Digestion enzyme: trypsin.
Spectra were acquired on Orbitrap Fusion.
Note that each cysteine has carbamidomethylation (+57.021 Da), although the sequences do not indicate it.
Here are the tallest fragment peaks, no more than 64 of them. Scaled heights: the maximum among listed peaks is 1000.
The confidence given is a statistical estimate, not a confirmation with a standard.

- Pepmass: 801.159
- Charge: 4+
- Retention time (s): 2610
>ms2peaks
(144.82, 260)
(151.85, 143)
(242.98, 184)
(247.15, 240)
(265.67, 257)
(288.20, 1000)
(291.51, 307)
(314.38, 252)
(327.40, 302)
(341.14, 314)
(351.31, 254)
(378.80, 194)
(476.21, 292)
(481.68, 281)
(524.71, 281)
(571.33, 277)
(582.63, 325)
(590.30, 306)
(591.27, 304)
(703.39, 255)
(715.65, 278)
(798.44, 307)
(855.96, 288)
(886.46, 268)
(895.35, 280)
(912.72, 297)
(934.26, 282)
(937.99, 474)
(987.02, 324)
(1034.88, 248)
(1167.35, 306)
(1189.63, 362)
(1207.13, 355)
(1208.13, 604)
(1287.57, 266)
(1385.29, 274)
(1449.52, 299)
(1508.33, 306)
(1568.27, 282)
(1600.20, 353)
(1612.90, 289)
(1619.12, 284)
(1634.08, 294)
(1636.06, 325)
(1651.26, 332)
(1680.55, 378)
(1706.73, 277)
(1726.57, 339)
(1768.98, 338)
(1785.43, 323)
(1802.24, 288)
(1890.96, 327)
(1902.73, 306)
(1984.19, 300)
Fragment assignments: 288.20 [y2], 1189.63 [y10-NH3], 1207.13 [y20++], 987.02 [y16++], 341.14 [b3-H2O], 798.44 [y13++], 855.96 [y14++], 886.46 [y8-NH3]
Putative IDs: {"ETQYPVAPQSQVYDYILFRGSDIKDIR": "low"}
Observed mass: 3200.607 Da